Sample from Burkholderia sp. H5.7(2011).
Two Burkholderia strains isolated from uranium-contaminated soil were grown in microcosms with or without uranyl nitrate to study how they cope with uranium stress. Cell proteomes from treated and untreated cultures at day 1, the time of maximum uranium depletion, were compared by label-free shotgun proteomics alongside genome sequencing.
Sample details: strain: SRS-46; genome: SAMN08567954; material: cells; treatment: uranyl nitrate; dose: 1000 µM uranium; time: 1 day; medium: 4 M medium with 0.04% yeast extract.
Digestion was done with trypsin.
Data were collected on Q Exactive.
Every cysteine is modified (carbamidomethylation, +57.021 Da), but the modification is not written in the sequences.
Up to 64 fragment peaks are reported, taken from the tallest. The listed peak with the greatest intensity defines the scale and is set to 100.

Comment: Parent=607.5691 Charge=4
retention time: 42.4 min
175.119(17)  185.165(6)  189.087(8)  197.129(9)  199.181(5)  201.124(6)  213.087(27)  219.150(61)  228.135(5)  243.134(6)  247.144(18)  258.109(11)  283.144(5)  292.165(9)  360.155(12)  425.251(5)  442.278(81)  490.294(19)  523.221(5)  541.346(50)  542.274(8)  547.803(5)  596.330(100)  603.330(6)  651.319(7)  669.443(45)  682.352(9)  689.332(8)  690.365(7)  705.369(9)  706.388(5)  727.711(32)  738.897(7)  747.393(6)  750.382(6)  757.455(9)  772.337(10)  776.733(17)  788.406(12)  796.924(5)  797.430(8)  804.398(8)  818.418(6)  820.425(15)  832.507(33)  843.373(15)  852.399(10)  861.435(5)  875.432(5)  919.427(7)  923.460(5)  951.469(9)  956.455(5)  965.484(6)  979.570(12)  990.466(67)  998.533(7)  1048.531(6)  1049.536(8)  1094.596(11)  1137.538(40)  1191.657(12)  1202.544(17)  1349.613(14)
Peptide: VFADRAQYLGDPDFYKVPVAR
Match confidence: very strong
Runners-up: none
PTMs: none
Calculated mass: 2426.2383 Da
Explained intensity: 64%
Bonds covered: 13 of 20
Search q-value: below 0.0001
Neutral mass: 2426.247 Da
Order not shown by the fragments: A3-Q7, G10-D11, P18-A20
Marked peaks: 596.330 (y10^2) | 442.278 (y4) | 219.150 (a2) | 541.346 (y5) | 669.443 (y6) | 832.507 (y7) | 727.711 (y19^3) | 213.087 (internal-DP) | 490.294 (y8^2) | 247.144 (b2) | 776.733 (y20^3) | 175.119 (y1) | 820.425 (y14^2) | 1191.657 (y10) | 788.406 (b7) | 360.155 (internal-PDF) | 979.570 (y8) | 1094.596 (y9) | 197.129 (internal-VP) | 682.352 (y12^2) | 292.165 (internal-YK) | 951.469 (b8) | 738.897 (y13^2) | 651.319 (internal-PDFYK) | 750.382 (internal-PDFYKV) | 547.803 (y9^2) | 425.251 (y4-NH3) | 523.221 (internal-PDFY)